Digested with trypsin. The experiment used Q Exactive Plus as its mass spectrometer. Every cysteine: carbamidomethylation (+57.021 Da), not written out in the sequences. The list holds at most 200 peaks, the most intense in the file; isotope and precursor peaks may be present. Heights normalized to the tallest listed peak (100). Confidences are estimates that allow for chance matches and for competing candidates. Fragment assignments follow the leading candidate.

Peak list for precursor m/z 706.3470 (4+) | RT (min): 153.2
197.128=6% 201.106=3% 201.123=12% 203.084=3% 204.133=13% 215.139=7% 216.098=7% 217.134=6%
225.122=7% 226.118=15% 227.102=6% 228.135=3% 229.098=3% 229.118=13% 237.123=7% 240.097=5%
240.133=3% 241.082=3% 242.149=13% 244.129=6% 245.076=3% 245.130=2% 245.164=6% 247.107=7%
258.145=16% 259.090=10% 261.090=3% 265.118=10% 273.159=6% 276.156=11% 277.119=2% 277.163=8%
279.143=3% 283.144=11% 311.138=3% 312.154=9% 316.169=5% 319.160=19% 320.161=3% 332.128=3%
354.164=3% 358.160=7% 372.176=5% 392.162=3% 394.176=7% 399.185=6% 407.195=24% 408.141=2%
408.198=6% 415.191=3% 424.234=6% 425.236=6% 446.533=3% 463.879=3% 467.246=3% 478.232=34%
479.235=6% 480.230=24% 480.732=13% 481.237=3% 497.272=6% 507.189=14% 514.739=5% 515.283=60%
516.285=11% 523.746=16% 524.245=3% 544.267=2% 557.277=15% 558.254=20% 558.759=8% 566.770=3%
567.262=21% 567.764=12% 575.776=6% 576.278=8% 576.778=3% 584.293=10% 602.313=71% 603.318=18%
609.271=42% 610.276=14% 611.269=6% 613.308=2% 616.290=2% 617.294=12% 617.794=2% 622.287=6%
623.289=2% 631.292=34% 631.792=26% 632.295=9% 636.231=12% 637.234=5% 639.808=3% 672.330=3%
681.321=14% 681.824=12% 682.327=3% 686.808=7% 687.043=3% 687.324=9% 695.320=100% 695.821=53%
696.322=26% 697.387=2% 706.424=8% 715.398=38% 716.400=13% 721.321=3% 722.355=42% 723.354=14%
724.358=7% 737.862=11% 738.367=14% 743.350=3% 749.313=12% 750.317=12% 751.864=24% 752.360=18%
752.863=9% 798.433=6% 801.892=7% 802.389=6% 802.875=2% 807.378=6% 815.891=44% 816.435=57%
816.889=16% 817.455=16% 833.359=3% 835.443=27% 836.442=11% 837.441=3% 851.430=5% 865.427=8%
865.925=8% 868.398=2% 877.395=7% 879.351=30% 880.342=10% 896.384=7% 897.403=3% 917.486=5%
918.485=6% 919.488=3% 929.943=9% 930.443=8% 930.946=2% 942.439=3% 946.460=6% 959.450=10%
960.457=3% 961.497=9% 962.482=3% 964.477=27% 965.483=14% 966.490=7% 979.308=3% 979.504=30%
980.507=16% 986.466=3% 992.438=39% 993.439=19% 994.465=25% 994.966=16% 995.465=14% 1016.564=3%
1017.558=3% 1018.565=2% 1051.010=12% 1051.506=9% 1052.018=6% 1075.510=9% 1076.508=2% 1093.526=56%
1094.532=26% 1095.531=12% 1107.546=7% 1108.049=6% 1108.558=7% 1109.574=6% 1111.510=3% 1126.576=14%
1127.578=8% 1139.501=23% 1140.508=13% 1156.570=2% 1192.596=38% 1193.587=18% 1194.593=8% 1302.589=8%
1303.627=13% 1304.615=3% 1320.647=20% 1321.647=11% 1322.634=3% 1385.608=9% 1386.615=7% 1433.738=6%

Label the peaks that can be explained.
201.123 internal-SL, 203.084 internal-MA, 216.098 internal-SQ, 217.134 internal-LM-CO, 228.135 internal-QV, 229.118 internal-VE, 241.082 internal-EE-H2O, 242.149 internal-QL, 245.076 internal-ED, 245.130 internal-LM, 258.145 y2-H2O, 259.090 internal-EE, 261.090 internal-ME, 276.156 y2, 279.143 b4(2+), 316.169 internal-LMA, 332.128 internal-AME, 354.164 internal-EEL-H2O, 358.160 internal-VEE, 372.176 internal-EEL, 407.195 y3, 408.198 y3+i, 463.879 b12(3+), 478.232 y4, 479.235 y4+i, 480.230 b8(2+), 480.732 b8(2+)+i, 481.237 b8(2+)+2i, 514.739 b9-H2O(2+), 523.746 b9(2+), 524.245 b9(2+)+i, 544.267 b14(3+), 557.277 b4, 558.254 b10-H2O(2+), 558.759 b10-H2O(2+)+i, 567.262 b10(2+), 567.764 b10(2+)+i, 609.271 y5, 610.276 y5+i, 622.287 b11-H2O(2+), 631.292 b11(2+), 631.792 b11(2+)+i, 632.295 b11(2+)+2i, 686.808 b12-NH3(2+), 695.320 b12(2+), 695.821 b12(2+)+i, 696.322 b12(2+)+2i, 722.355 y6, 723.354 y6+i, 724.358 y6+2i, 743.350 b13-NH3(2+), 751.864 b13(2+), 752.360 b13(2+)+i, 752.863 b13(2+)+2i, 807.378 b14-NH3(2+), 815.891 b14(2+), 835.443 y7, 836.442 y7+i, 837.441 y7+2i, 865.427 b15(2+), 865.925 b15(2+)+i, 929.943 b16(2+), 930.443 b16(2+)+i, 930.946 b16(2+)+2i, 959.450 b8, 960.457 b8+i, 964.477 y8, 965.483 y8+i, 966.490 y8+2i, 994.465 b17(2+), 994.966 b17(2+)+i, 995.465 b17(2+)+2i, 1051.010 b18(2+), 1051.506 b18(2+)+i, 1075.510 y9-H2O, 1076.508 y9-H2O+i, 1093.526 y9, 1094.532 y9+i, 1095.531 y9+2i, 1107.546 b19(2+), 1108.049 b19(2+)+i, 1108.558 b19(2+)+2i, 1192.596 y10, 1303.627 y11-NH3, 1320.647 y11, 1321.647 y11+i, 1433.738 y12

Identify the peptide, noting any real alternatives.
RREDSLSDSSQQLQVEELLMAMEK, 99%

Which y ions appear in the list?
y2, y3, y4, y5, y6, y7, y8, y9, y10, y11 and y12.

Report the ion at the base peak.
The peak at m/z 695.320 belongs to b12(2+), i.e. the first 12 residues (RREDSLSDSSQQ), charge 2+.

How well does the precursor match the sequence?
The deviation from the calculated m/z of 706.3469 is +0.1 ppm.

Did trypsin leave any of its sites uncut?
2 (after R1 and R2).